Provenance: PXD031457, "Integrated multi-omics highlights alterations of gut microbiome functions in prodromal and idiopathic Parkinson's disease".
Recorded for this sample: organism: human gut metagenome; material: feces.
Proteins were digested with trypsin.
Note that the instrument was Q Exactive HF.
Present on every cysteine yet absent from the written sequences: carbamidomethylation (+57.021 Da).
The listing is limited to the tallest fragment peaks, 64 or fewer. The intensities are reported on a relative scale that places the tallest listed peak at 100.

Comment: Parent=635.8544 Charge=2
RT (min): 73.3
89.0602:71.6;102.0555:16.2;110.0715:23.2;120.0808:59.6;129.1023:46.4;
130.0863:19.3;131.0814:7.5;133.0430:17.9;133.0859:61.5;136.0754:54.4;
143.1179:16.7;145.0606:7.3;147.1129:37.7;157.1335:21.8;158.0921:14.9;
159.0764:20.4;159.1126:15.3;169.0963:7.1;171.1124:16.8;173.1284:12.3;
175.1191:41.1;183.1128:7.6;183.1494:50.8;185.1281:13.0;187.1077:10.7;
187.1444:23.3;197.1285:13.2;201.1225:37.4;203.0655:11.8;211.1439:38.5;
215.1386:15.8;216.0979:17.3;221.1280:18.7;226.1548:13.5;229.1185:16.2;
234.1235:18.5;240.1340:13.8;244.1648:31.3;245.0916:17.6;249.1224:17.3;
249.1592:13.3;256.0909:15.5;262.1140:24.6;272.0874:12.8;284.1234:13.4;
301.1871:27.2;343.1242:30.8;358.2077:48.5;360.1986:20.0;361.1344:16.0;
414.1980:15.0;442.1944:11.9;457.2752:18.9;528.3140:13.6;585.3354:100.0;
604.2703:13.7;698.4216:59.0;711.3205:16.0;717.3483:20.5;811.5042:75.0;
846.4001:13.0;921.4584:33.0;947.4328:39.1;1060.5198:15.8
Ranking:
1) SSDAVLLGAVGGPK: almost certain, 99%
Elemental formula: C55H95N15O19
Calculated monoisotopic mass: 1269.6929 Da
Precursor error: +1.1 ppm
Explained intensity: 34%
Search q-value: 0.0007
Precursor neutral mass: 1269.694 Da
Peak annotations:
89.0602:71.6 (?);102.0555:16.2 (?);110.0715:23.2 (?);120.0808:59.6 (?);129.1023:46.4 (y1-H2O);
130.0863:19.3 (y1-NH3);131.0814:7.5 (?);133.0430:17.9 (?);133.0859:61.5 (?);136.0754:54.4 (?);
143.1179:16.7 (?);145.0606:7.3 (?);147.1129:37.7 (y1);157.1335:21.8 (?);158.0921:14.9 (?);
159.0764:20.4 (?);159.1126:15.3 (?);169.0963:7.1 (?);171.1124:16.8 (?);173.1284:12.3 (?);
175.1191:41.1 (?);183.1128:7.6 (?);183.1494:50.8 (?);185.1281:13.0 (?);187.1077:10.7 (?);
187.1444:23.3 (?);197.1285:13.2 (?);201.1225:37.4 (?);203.0655:11.8 (?);211.1439:38.5 (?);
215.1386:15.8 (?);216.0979:17.3 (?);221.1280:18.7 (?);226.1548:13.5 (y2-H2O);229.1185:16.2 (?);
234.1235:18.5 (?);240.1340:13.8 (?);244.1648:31.3 (y2);245.0916:17.6 (?);249.1224:17.3 (?);
249.1592:13.3 (?);256.0909:15.5 (?);262.1140:24.6 (?);272.0874:12.8 (b3-H2O);284.1234:13.4 (?);
301.1871:27.2 (y3);343.1242:30.8 (b4-H2O);358.2077:48.5 (y4);360.1986:20.0 (?);361.1344:16.0 (b4);
414.1980:15.0 (?);442.1944:11.9 (b5-H2O);457.2752:18.9 (y5);528.3140:13.6 (y6);585.3354:100.0 (y7);
604.2703:13.7 (?);698.4216:59.0 (y8);711.3205:16.0 (?);717.3483:20.5 (?);811.5042:75.0 (y9);
846.4001:13.0 (?);921.4584:33.0 (?);947.4328:39.1 (?);1060.5198:15.8 (?)